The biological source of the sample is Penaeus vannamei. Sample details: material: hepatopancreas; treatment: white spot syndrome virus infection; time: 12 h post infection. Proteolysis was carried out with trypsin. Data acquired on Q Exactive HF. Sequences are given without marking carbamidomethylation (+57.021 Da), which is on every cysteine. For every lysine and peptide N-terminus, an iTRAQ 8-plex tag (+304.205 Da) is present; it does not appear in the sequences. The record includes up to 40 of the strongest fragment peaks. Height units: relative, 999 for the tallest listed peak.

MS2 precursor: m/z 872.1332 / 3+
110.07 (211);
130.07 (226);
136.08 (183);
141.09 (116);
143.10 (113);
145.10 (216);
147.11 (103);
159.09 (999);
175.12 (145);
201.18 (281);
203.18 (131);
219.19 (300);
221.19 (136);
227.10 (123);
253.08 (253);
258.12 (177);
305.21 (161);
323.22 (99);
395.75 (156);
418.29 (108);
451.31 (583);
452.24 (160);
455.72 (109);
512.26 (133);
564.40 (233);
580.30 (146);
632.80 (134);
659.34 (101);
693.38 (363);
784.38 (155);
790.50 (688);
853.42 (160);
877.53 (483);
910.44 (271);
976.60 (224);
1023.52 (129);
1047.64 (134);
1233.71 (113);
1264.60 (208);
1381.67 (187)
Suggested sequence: M[Oxidation]GAICGLDGSVWAVSPELK
Certainty: 99%
Mods: oxidation on M1; Elemental formula: C101[13C]14H188N28[15N]2O34S2; Calculated mass: 2613.3756 Da; Intensity explained: 60%; Bonds covered: 12 of 18; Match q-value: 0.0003
Fragment assignments: 451.31 y1+, 564.40 y2+, 790.50 y4+, 395.75 y4++, 877.53 y5+, 976.60 y6+, 1047.64 y7+, 1233.71 y8+, 580.30 b3+, 693.38 b4+, 853.42 b5+, 910.44 b6+, 1023.52 b7+, 1381.67 b11+, 1264.60 b10-H2O+, 227.10 int(PE), 258.12 int(WA), 159.09 imm(W)